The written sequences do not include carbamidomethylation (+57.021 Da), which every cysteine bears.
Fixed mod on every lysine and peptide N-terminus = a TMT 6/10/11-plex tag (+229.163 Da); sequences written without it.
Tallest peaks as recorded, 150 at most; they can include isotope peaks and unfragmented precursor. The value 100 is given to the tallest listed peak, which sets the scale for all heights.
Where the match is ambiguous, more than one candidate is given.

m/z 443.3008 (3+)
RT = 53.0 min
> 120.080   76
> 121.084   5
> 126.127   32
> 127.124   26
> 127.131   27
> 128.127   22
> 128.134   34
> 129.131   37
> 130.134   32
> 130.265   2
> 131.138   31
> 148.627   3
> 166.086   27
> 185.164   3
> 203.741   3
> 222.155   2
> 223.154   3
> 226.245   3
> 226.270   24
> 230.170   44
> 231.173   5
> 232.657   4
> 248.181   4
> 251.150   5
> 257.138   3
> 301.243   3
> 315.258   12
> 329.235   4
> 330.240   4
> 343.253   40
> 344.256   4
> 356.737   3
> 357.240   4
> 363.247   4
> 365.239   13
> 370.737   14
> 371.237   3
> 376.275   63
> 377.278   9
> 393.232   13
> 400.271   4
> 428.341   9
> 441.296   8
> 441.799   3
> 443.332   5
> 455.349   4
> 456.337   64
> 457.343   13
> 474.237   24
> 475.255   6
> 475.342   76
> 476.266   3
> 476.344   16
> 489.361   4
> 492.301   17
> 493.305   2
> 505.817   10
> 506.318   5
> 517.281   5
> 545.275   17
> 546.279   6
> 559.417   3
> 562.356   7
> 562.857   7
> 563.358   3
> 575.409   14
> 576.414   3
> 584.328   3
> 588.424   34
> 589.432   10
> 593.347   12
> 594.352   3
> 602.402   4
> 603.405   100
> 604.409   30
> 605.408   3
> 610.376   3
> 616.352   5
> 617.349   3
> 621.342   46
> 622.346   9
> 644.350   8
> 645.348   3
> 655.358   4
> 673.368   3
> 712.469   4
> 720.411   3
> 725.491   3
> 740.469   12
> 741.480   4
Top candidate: LIFHLVK (about even, 50%); or LLFHLVK (about even, 50%)
The sequence fits with Ile and with Leu.
Explained peaks for the first candidate:
603.405: b_3
475.342: y_2
120.080: F immonium
456.337: b_2
376.275: y_1
230.170: whole tag
343.253: b_1
129.131: reporter
128.134: reporter
588.424: y_3
130.134: reporter
126.127: reporter
131.138: reporter
604.409: b_3 13C
127.131: reporter
127.124: reporter
128.127: reporter
476.344: y_2 13C
575.409: a_3
370.737: b_4++
457.343: b_2 13C
315.258: a_1
740.469: b_4
589.432: y_3 13C
428.341: a_2
377.278: y_1 13C
251.150: internal HL
231.173: whole tag 13C
121.084: F immonium 13C
344.256: b_1 13C
712.469: a_4
363.247: y_4++
725.491: y_4
371.237: b_4++ 13C
576.414: a_3 13C
223.154: internal HL-CO
605.408: b_3 13C2

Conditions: Sample: Homo sapiens. Sample conditions: strain: SaOS-2; material: osteosarcoma cells; tmt mix: MST4 overexpression and empty vector control, three replicates each. Peptides were produced with trypsin as the protease. Instrument: Orbitrap Fusion, HCD.